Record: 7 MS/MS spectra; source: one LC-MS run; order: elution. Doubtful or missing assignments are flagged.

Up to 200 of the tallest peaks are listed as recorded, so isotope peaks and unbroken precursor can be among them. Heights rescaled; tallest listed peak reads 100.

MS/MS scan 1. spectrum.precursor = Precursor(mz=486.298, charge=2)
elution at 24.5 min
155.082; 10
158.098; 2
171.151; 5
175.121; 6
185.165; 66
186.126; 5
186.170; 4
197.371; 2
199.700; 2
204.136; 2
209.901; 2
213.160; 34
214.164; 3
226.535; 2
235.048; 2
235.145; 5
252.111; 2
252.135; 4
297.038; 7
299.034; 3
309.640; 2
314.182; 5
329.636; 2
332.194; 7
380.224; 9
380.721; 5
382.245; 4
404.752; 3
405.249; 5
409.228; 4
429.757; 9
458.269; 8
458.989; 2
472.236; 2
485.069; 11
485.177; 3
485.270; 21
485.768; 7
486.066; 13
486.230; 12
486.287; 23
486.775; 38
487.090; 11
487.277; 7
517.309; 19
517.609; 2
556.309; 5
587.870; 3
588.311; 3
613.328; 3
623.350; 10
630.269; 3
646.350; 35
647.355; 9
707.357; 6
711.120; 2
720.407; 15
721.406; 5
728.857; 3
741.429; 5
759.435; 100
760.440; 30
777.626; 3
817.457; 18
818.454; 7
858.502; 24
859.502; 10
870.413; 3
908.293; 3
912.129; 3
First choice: IVIEK[+57.0215]QGK
P(correct): 0.75
Could also be: nothing close
Explained peaks: 185.165: a2, 186.126: y2-H2O, 186.170: a2 M+1, 204.136: y2, 213.160: b2, 214.164: b2 M+1, 314.182: y3-H2O, 332.194: y3, 380.224: y6^2+, 429.757: y7^2+, 517.309: y4, 556.309: internal IEK[+57.0215]Q, 646.350: y5, 647.355: y5 M+1, 741.429: y6-H2O, 759.435: y6, 760.440: y6 M+1, 858.502: y7, 859.502: y7 M+1

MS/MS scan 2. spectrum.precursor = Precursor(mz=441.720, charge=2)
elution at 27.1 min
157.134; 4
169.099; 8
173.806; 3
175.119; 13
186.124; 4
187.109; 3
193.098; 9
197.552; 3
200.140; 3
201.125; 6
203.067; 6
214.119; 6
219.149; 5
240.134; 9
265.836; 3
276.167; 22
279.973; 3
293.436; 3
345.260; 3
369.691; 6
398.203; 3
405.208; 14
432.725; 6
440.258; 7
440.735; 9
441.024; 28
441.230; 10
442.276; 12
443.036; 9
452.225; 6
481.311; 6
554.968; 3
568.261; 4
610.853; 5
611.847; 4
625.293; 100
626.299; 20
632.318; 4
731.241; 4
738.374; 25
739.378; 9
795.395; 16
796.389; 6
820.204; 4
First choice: none found

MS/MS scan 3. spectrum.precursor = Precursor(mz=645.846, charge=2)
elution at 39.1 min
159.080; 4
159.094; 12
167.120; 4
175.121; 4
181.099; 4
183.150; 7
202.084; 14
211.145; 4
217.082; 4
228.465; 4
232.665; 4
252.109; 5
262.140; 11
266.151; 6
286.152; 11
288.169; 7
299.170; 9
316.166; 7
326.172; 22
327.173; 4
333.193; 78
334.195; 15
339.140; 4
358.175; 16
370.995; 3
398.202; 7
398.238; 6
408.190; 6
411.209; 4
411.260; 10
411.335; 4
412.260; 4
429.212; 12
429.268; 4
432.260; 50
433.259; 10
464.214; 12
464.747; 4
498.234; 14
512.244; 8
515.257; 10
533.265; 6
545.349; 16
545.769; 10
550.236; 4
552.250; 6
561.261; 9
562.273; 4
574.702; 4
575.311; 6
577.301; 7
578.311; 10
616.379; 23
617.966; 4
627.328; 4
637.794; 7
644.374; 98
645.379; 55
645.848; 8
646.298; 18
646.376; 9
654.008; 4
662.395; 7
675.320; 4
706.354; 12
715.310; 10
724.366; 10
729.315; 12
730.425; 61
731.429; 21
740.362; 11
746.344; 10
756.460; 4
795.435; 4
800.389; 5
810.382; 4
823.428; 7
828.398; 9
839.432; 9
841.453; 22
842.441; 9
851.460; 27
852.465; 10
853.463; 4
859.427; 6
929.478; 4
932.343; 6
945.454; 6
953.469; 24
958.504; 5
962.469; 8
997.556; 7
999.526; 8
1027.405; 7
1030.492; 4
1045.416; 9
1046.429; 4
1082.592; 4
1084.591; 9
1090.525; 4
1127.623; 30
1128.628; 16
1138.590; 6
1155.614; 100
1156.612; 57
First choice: YKASE[-18.0106]NAIVWK
P(correct): 0.70
Could also be: YKAS[-18.0106]ENAIVWK (0.20)
Explained peaks (best match): 159.094: W immonium, 299.170: internal NAI, 316.166: y2-NH3, 333.193: y2, 334.195: y2 M+1, 398.202: internal KASE[-18.0106], 398.238: internal NAIV, 432.260: y3, 464.747: y8^2+, 545.349: y4, 561.261: b5, 616.379: y5, 645.848: p^2+, 675.320: b6, 729.315: b7-NH3, 730.425: y6, 731.429: y6 M+1, 746.344: b7, 841.453: y7, 859.427: b8, 958.504: b9, 999.526: y9, 1127.623: y10, 1128.628: y10 M+1

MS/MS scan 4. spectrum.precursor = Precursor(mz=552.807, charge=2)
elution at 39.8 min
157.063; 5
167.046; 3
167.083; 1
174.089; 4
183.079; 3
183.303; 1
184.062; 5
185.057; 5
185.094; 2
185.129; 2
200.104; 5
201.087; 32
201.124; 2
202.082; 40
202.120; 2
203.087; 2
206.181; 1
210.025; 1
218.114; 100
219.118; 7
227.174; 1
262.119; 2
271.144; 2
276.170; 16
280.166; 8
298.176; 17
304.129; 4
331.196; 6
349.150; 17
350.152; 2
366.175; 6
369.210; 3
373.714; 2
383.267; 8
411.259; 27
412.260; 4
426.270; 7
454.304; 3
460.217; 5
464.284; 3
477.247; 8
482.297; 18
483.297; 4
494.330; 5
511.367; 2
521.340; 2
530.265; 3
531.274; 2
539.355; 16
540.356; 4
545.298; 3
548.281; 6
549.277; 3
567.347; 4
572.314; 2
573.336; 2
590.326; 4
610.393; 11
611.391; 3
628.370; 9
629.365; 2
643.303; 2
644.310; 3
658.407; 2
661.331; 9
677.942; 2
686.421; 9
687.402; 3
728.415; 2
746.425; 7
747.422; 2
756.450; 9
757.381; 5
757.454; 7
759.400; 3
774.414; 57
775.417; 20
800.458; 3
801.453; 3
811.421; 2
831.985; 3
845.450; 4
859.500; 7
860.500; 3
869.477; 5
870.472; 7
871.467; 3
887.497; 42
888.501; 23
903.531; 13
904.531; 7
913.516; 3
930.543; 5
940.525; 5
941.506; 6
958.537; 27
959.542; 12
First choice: SNFKPSLLAQ
P(correct): 0.99
Could also be: nothing close
PTMs: none
Calculated mass: 1103.5975 Da
Cleavages seen: 7 of 9
Peptide ends: one end was not made by the enzyme
Explained peaks: 167.083: internal PS-H2O, 174.089: a2, 185.057: b2-NH3, 185.094: internal PS, 185.129: internal LA, 200.104: y2-H2O, 201.087: y2-NH3, 201.124: internal SL, 202.082: b2, 203.087: b2 M+1, 218.114: y2, 219.118: y2 M+1, 227.174: internal LL, 262.119: internal NF, 276.170: internal FK, 280.166: internal PSL-H2O, 298.176: internal PSL, 331.196: y3, 349.150: b3, 350.152: b3 M+1, 411.259: internal PSLL, 412.260: internal PSLL M+1, 426.270: y4-H2O, 460.217: b4-NH3, 477.247: b4, 482.297: internal PSLLA, 483.297: internal PSLLA M+1, 628.370: y6, 644.310: b6-NH3, 661.331: b6, 746.425: a7, 747.422: a7 M+1, 757.381: b7-NH3, 774.414: b7, 775.417: b7 M+1, 859.500: a8, 860.500: a8 M+1, 870.472: b8-NH3, 871.467: b8-NH3 M+1, 887.497: b8, 888.501: b8 M+1, 903.531: y8, 904.531: y8 M+1, 930.543: a9, 940.525: b9-H2O, 941.506: b9-NH3, 958.537: b9, 959.542: b9 M+1

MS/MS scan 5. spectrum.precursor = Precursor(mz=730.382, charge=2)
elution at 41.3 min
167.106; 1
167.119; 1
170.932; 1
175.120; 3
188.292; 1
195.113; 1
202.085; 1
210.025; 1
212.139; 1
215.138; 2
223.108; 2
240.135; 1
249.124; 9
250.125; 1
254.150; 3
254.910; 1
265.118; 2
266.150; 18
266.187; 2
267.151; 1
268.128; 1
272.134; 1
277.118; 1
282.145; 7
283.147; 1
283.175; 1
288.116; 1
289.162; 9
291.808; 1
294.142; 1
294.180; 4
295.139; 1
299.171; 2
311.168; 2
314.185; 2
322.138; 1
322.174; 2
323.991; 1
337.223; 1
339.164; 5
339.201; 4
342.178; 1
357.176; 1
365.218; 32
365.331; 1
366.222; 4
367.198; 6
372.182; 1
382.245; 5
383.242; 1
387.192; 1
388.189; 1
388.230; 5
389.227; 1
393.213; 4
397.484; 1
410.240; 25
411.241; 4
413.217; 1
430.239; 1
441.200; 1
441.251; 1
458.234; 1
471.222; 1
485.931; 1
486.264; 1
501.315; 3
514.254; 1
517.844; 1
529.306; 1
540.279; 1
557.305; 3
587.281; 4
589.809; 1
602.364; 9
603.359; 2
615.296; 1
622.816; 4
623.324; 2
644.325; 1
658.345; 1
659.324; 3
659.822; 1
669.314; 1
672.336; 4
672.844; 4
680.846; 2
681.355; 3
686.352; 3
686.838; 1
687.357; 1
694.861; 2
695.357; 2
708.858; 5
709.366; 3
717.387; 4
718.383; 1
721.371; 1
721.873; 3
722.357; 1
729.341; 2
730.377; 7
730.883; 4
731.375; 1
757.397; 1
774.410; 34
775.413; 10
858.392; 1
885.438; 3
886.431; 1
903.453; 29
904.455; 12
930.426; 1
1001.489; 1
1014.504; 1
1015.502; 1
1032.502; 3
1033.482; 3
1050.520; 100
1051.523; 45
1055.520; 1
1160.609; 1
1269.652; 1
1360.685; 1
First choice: AE[-18.0106]VKFEGDTLVNR
P(correct): 0.80
Could also be: nothing close
Explained peaks: 175.120: y1, 215.138: internal TL, 249.124: internal FE-CO, 250.125: internal FE-CO M+1, 254.150: a3, 272.134: y2-NH3, 277.118: internal FE, 282.145: b3, 283.147: b3 M+1, 289.162: y2, 339.201: internal E[-18.0106]VK, 382.245: a4, 388.230: y3, 393.213: b4-NH3, 410.240: b4, 411.241: b4 M+1, 471.222: b9-H2O^2+, 501.315: y4, 540.279: b5-NH3, 557.305: b5, 589.809: y10^2+, 602.364: y5, 686.352: b6, 687.357: b6 M+1, 694.861: y12^2+, 695.357: y12^2+ M+1, 717.387: y6, 721.371: p-H2O^2+, 721.873: p-NH3^2+, 730.377: p^2+, 730.883: p^2+ M+1, 774.410: y7, 775.413: y7 M+1, 858.392: b8, 885.438: y8-H2O, 886.431: y8-NH3, 903.453: y8, 904.455: y8 M+1, 1032.502: y9-H2O, 1050.520: y9, 1051.523: y9 M+1, 1160.609: y10-H2O

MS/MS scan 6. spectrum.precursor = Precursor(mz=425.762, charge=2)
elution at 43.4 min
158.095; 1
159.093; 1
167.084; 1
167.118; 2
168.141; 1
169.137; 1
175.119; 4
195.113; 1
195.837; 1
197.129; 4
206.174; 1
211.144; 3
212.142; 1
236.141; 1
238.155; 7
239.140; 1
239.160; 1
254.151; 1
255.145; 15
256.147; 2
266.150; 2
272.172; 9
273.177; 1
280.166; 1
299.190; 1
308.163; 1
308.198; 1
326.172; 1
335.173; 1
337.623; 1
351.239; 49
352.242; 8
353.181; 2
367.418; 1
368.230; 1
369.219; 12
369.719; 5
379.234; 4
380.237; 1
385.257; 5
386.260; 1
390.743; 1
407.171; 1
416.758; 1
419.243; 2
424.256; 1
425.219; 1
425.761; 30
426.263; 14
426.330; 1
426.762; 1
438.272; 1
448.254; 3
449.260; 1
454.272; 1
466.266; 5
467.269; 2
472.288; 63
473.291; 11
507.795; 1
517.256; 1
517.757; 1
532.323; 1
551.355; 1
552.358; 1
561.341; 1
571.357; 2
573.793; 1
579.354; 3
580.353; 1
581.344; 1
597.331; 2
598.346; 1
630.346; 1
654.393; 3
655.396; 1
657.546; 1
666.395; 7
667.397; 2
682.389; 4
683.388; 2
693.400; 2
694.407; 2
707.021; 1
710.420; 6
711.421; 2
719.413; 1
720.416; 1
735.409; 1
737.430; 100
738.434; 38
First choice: LS[-18.0106]PVISPR
P(correct): 0.55
Could also be: LS[-18.0106]PVSIPR (0.30)
Explained peaks (best match): 158.095: y1-NH3, 175.119: y1, 197.129: internal PV, 255.145: y2-NH3, 256.147: y2-NH3 M+1, 266.150: internal S[-18.0106]PV, 272.172: y2, 273.177: y2 M+1, 280.166: b3, 351.239: a4, 352.242: a4 M+1, 369.219: y7^2+, 369.719: y7^2+ M+1, 379.234: b4, 380.237: b4 M+1, 416.758: p-H2O^2+, 425.761: p^2+, 426.263: p^2+ M+1, 426.762: p^2+ M+2, 472.288: y4, 473.291: y4 M+1, 551.355: a6, 561.341: b6-H2O, 571.357: y5, 579.354: b6, 580.353: b6 M+1, 719.413: y7-H2O, 720.416: y7-H2O M+1, 737.430: y7, 738.434: y7 M+1

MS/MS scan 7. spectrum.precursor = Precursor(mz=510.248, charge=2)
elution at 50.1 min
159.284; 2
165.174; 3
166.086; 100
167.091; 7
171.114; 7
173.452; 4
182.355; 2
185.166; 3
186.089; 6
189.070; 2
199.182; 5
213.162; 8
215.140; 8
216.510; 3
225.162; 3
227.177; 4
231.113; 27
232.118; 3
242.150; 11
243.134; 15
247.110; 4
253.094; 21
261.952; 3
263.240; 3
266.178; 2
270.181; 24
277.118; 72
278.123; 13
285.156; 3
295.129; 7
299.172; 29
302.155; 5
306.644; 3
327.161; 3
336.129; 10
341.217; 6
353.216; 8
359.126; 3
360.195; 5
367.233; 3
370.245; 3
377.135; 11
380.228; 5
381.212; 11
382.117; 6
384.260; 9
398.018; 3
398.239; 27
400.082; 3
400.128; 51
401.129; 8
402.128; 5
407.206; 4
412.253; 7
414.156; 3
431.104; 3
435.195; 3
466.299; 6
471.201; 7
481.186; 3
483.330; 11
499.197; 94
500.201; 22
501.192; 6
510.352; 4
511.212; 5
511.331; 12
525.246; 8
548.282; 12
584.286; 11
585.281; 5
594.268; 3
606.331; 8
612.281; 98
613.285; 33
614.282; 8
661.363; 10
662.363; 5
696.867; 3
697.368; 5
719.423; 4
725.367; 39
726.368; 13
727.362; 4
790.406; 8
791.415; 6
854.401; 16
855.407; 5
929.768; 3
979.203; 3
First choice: DHM[+15.9949]VLLEF
P(correct): 0.98
Could also be: nothing close
PTMs: oxidation on M3
Calculated mass: 1018.4794 Da
Cleavages seen: 6 of 7
Peptide ends: one end was not made by the enzyme
Explained peaks: 166.086: y1, 167.091: y1 M+1, 185.166: internal VL-CO, 199.182: internal LL-CO, 213.162: internal VL, 215.140: internal LE-CO, 227.177: internal LL, 243.134: internal LE, 247.110: internal M[+15.9949]V, 253.094: b2, 277.118: y2-H2O, 278.123: y2-H2O M+1, 295.129: y2, 306.644: b5^2+, 336.129: b3-CH4SO, 360.195: internal M[+15.9949]VL, 382.117: b3-H2O, 400.128: b3, 401.129: b3 M+1, 471.201: a4, 481.186: b4-H2O, 499.197: b4, 500.201: b4 M+1, 548.282: b5-CH4SO, 584.286: a5, 594.268: b5-H2O, 612.281: b5, 613.285: b5 M+1, 661.363: b6-CH4SO, 662.363: b6-CH4SO M+1, 697.368: a6, 725.367: b6, 726.368: b6 M+1, 790.406: b7-CH4SO, 791.415: b7-CH4SO M+1, 854.401: b7, 855.407: b7 M+1

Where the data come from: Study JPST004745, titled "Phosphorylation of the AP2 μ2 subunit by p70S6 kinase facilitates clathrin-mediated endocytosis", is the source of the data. The sample was obtained from Rattus rattus. The sample: treatment: vehicle (DMSO). Proteins were subjected to digestion with trypsin. Fragmentation: HCD; instrument: LTQ Orbitrap Elite.